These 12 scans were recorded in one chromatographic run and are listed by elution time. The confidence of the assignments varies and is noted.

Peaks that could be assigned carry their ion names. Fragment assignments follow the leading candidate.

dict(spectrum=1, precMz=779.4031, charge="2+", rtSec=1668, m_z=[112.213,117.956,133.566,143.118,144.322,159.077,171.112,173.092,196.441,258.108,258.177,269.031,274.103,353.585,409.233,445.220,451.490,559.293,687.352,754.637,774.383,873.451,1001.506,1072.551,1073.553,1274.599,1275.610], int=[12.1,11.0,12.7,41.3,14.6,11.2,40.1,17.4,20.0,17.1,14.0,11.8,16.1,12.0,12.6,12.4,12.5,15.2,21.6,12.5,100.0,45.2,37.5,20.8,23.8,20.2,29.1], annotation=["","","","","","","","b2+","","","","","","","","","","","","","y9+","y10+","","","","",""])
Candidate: TASAGTPVVNGTGAAGAR - 0.60
Precursor neutral mass: 1556.792 Da

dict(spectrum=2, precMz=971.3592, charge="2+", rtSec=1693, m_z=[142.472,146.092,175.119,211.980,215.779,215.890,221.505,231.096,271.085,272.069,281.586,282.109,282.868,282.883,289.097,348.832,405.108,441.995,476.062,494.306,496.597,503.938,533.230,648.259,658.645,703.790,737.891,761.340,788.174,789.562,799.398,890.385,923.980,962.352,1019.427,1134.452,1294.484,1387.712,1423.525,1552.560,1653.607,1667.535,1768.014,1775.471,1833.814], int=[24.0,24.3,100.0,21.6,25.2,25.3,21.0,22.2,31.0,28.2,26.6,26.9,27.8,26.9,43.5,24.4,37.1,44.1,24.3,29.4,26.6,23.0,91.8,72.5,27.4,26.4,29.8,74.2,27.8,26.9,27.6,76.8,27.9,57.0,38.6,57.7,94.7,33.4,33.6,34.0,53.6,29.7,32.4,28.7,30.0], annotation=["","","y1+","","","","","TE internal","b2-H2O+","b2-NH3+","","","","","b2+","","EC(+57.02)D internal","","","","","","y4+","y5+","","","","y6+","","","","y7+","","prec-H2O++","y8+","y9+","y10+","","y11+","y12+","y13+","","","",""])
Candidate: QC(+57.02)TEEC(+57.02)DEELDNEDR - 0.99
Modified residues: carbamidomethylation on C2 and carbamidomethylation on C6
Explained intensity: 55%
Precursor neutral mass: 1940.704 Da

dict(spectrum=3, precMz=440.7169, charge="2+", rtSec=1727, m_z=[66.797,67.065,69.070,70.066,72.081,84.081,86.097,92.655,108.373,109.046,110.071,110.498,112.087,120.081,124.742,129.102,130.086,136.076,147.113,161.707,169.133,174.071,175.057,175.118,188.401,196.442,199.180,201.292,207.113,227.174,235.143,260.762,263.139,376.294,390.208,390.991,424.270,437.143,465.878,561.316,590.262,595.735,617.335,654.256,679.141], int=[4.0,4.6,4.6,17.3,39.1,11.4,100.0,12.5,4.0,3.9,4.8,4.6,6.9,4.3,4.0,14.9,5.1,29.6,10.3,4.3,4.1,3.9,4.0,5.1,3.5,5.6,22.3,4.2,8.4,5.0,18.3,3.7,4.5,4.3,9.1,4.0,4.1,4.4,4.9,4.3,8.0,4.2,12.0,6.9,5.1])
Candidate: none found
Precursor neutral mass: 879.419 Da

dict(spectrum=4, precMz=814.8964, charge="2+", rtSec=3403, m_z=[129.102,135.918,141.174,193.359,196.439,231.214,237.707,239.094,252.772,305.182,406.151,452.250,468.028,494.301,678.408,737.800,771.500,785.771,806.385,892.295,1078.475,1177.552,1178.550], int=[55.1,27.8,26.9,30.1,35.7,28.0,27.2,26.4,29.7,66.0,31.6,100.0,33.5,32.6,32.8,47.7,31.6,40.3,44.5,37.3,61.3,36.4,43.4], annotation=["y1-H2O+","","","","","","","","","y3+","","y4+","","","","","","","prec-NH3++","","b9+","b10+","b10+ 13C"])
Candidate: NC(+57.02)RYDGQIAVFGTK - 0.60
Precursor neutral mass: 1627.778 Da

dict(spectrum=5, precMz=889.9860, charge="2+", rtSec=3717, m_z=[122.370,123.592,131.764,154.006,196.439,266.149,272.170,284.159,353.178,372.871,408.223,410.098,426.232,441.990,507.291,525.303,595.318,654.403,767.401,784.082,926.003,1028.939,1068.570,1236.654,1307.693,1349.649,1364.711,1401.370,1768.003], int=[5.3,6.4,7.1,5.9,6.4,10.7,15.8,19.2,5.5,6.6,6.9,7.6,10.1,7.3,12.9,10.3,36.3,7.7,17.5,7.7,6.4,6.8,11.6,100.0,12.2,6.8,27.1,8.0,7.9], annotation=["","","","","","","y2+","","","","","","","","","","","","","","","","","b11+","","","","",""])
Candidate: EFHKPLVKEGADRPR - 0.35
Precursor neutral mass: 1777.957 Da

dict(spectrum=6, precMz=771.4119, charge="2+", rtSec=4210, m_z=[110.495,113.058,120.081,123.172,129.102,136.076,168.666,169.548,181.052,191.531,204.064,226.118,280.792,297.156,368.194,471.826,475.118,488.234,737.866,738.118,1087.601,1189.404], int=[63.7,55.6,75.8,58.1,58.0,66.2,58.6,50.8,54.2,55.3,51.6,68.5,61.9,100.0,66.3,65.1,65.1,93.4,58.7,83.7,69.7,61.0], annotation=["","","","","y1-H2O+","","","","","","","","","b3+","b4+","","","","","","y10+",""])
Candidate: APQASAAIEIVNETK - 0.60
Precursor neutral mass: 1540.809 Da

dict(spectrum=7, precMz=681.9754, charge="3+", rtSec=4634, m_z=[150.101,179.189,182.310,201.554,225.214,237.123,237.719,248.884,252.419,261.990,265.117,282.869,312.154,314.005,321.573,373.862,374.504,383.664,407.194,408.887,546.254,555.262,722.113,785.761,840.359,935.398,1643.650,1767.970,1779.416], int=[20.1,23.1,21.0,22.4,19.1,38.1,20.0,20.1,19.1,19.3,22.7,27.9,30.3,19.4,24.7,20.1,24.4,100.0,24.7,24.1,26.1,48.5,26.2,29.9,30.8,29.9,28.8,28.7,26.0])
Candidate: no reliable match
Precursor neutral mass: 2042.904 Da

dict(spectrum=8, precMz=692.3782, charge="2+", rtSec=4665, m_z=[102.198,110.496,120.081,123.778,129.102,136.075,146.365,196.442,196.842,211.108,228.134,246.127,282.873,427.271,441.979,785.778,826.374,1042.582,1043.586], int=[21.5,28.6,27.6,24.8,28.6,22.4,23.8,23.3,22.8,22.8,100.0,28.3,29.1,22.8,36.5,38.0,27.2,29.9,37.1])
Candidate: none found
Precursor neutral mass: 1382.742 Da

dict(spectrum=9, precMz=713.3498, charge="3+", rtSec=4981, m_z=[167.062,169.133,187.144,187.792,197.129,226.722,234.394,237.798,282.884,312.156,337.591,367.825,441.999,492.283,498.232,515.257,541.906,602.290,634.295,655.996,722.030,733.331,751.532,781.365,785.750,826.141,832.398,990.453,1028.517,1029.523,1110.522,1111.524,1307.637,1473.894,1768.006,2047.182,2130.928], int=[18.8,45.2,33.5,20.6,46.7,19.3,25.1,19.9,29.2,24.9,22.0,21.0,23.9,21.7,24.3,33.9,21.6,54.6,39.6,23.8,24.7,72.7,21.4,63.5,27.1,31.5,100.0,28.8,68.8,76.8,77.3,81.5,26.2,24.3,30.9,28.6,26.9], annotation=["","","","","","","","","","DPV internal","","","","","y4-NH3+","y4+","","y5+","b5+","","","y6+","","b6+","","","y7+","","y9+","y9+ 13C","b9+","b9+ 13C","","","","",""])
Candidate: RYEQGFITDPVVMSPNER - 0.90
Modified residues: none
Explained intensity: 52%
Precursor neutral mass: 2137.028 Da

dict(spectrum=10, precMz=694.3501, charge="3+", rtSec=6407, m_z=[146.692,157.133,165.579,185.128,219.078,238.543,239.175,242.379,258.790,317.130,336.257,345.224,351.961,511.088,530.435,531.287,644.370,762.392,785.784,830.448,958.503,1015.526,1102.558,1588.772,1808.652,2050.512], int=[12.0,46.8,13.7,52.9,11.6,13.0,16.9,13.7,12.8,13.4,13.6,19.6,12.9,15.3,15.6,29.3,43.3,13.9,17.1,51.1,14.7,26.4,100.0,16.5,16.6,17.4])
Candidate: none found
Precursor neutral mass: 2080.028 Da
A peptide near this m/z would explain some peaks: ALVSGQWLADAVR (2+), giving b2+ = 185.13, y3+ = 345.22, y5+ = 531.29, y6+ = 644.37, y7+ = 830.45, y9+ = 1015.53, y10+ = 1102.56

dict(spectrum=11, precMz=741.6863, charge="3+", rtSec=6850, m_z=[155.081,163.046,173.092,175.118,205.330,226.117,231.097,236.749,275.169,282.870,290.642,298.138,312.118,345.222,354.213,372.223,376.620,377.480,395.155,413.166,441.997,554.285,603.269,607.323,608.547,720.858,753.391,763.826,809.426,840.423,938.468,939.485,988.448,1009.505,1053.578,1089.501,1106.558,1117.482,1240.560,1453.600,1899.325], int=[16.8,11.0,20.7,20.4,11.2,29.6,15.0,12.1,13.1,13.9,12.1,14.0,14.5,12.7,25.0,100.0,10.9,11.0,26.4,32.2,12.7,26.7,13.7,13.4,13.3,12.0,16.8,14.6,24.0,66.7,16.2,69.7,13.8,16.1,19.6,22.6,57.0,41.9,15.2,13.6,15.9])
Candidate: unidentified
Precursor neutral mass: 2222.037 Da

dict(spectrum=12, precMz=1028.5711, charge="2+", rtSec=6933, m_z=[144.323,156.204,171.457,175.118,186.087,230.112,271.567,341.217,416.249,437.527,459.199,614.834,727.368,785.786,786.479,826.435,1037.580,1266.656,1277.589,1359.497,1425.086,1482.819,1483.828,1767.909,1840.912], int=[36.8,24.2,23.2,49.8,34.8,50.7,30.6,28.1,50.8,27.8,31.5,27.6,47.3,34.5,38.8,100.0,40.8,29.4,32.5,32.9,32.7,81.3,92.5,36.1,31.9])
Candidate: unassigned
Precursor neutral mass: 2055.128 Da

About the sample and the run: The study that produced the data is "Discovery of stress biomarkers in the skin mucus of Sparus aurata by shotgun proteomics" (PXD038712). Sampled organism(s): Sparus aurata. Conditions of this sample: material: skin mucus; treatment: hypoxia. Digested with trypsin. Instrument used: Q Exactive.